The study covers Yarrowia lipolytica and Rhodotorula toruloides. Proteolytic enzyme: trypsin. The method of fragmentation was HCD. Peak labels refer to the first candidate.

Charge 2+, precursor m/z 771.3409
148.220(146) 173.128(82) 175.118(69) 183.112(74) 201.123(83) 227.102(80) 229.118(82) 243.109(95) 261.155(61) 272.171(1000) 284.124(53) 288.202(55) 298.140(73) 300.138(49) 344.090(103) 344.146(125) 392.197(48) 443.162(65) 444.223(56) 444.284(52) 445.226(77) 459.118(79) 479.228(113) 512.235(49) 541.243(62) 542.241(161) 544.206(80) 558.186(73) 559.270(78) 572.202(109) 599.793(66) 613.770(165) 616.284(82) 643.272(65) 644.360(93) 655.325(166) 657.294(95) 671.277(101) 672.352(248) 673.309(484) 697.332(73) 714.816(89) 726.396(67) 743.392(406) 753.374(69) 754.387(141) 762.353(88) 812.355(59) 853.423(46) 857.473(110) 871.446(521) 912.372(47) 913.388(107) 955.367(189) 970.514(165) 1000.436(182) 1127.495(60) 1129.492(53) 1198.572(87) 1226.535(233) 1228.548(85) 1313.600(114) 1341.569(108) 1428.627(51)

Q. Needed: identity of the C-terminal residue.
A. It is arginine (R).

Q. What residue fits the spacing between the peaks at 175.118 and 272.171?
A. A difference of 97.053 is observed; it matches proline (P), residue mass 97.053.

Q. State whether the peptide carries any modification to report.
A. No, none to report.

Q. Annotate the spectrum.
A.
- y1 +R, 175.118
- y2 +P, 272.171
- y5 +YFD, 697.332
- y6 +D, 812.355
- y7 +T, 913.388
- y8 +S, 1000.436
- y9 +E, 1129.492
- y10 +P, 1226.535
- y10++, 613.770
- y11 +D, 1341.569
- y11++, 671.277
- b2 +VT, 201.123
- b5 +DPE, 542.241
- b2-H2O, 183.112
- b3-H2O, 298.140
- a2, 173.128

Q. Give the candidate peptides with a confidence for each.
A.
- VTDPESTDYFDPR: near certain, 99%
Probable co-eluting peptide: LDDC[Nethylmaleimide]VVVGHSMGGK (2+, m/z 771.36): b2 229.118, y3 261.155, b3 344.146, y4 392.197, y5 479.228, b4 572.202, y6 616.284, y7 673.309, y9 871.446, y10 970.514, y11 1198.572, y12 1313.600, y13 1428.627